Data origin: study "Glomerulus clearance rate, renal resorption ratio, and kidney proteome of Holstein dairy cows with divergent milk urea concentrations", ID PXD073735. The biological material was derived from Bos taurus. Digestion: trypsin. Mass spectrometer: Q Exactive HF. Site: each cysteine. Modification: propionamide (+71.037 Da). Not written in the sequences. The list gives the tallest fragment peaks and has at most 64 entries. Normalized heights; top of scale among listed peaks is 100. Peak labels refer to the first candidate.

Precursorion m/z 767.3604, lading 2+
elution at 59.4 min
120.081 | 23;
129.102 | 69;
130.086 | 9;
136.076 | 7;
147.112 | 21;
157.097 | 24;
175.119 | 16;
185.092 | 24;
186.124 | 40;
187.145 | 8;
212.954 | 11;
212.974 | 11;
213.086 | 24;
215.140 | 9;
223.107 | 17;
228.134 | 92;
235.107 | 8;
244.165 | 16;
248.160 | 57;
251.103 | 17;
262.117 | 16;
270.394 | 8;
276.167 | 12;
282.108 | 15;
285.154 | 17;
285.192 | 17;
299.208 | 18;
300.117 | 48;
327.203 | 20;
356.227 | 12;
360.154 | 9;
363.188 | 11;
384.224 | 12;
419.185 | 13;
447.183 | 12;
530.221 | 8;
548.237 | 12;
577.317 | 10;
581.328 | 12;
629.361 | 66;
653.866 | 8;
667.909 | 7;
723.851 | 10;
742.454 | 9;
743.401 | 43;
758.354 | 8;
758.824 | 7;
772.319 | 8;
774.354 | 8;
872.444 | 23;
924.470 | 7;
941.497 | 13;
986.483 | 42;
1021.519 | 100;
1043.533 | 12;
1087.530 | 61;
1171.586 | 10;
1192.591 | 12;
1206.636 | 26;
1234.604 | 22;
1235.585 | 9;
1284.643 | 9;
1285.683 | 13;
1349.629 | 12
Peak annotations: 629.361 (y5), 1087.530 (y9), 300.117 (b3), 743.401 (y6), 986.483 (y8), 185.092 (b2), 157.097 (a2), 872.444 (y7), 120.081 (imm F), 1234.604 (y10), 175.119 (y1), 282.108 (b3-H2O), 276.167 (y2), 447.183 (b4), 548.237 (b5), 1349.629 (y11), 723.851 (y12(2+)), 360.154 (internal PDF), 530.221 (b5-H2O), 758.354 (parent-H2O(2+))
Suggested sequence: SPDFTNENPLE(me)TR (good, 85%)
Formula: C65H100N18O25
Calculated mass: 1532.7107 Da
Explained intensity: 37%
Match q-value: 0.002
Source protein: Sodium/potassium-transporting ATPase subunit alpha-1 (ATP1A1, Q08DA1)
Location: 226-238
Taxon: Bos taurus
Neutral mass: 1532.706 Da
Order not fixed by the main ion series: P9-E11